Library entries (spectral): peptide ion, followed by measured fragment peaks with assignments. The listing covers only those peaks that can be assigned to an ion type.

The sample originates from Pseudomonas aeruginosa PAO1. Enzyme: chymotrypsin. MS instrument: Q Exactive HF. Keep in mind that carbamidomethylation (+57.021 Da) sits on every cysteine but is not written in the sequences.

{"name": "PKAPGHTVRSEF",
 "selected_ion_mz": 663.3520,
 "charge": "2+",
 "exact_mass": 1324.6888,
 "msms": [[110.071, 7, "imm H"], [141.102, 3, "int AP-CO"], [169.097, 2, "int AP"], [200.140, 3, "int KA"], [217.082, 4, "int SE"], [226.155, 26, "b2"], [279.181, 5, "b3-H2O"], [292.141, 2, "int PGH"], [297.191, 29, "b3"], [457.727, 3, "y8-H2O^2"], [538.264, 3, "y4"], [637.332, 5, "y5"], [648.357, 2, "int PGHTVR"], [738.378, 13, "y6"], [857.424, 8, "y7-H2O"], [875.440, 19, "y7"], [932.456, 18, "y8"], [1011.489, 11, "y9-H2O"], [1029.509, 100, "y9"], [1082.522, 3, "y10-H2O"], [1100.546, 32, "y10"], [1228.649, 5, "y11"]]}
Estimated confidence: 99%